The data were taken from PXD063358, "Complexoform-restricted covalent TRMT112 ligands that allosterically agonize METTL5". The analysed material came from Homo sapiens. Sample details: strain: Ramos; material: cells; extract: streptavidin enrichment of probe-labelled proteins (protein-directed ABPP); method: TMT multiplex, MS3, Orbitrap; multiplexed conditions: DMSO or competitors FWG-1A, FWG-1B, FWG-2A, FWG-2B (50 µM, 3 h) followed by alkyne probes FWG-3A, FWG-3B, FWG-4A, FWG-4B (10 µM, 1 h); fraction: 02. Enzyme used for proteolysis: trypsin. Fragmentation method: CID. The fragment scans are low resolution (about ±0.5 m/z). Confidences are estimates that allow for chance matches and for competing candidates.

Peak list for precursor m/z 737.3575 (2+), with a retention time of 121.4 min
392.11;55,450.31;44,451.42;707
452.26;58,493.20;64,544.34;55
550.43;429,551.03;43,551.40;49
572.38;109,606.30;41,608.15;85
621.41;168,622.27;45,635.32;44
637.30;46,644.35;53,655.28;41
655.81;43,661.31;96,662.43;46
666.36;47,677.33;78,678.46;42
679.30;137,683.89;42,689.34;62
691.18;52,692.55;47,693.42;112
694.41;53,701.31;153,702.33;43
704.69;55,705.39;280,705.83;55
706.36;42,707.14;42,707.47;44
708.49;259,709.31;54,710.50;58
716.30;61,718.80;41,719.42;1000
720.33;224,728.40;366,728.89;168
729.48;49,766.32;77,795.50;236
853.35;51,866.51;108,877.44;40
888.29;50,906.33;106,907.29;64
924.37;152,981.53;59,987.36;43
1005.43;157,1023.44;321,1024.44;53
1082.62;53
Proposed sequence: M[Oxidation]DETDASSAVK[TMTpro]
Conf.: 0.99
Other contenders: none close
Modifications: oxidation on M1 and a TMTpro tag on K11; Monoisotopic mass: 1472.6989 Da; Intensity explained: 53%; Bond coverage: 8 of 10; Taxon: Homo sapiens; Residues the ladder does not order: M1-E3
Fragment assignments:
392.11;55 [b3],450.31;44 [?],451.42;707 [y1]
452.26;58 [y1 iso1],493.20;64 [b4],544.34;55 [?]
550.43;429 [y2],551.03;43 [?],551.40;49 [?]
572.38;109 [?],606.30;41 [?],608.15;85 [b5]
621.41;168 [y3],622.27;45 [y3 iso1],635.32;44 [?]
637.30;46 [?],644.35;53 [?],655.28;41 [?]
655.81;43 [?],661.31;96 [b6-H2O],662.43;46 [b6-H2O iso1]
666.36;47 [?],677.33;78 [?],678.46;42 [?]
679.30;137 [b6],683.89;42 [?],689.34;62 [?]
691.18;52 [?],692.55;47 [?],693.42;112 [?]
694.41;53 [?],701.31;153 [?],702.33;43 [?]
704.69;55 [?],705.39;280 [?],705.83;55 [?]
706.36;42 [?],707.14;42 [?],707.47;44 [?]
708.49;259 [y4],709.31;54 [y4 iso1],710.50;58 [?]
716.30;61 [?],718.80;41 [?],719.42;1000 [?]
720.33;224 [?],728.40;366 [prec-H2O^2+],728.89;168 [?]
729.48;49 [?],766.32;77 [b7],795.50;236 [y5]
853.35;51 [b8],866.51;108 [y6],877.44;40 [?]
888.29;50 [?],906.33;106 [b9-H2O],907.29;64 [b9-H2O iso1]
924.37;152 [b9],981.53;59 [y7],987.36;43 [?]
1005.43;157 [b10-H2O],1023.44;321 [b10],1024.44;53 [b10 iso1]
1082.62;53 [y8]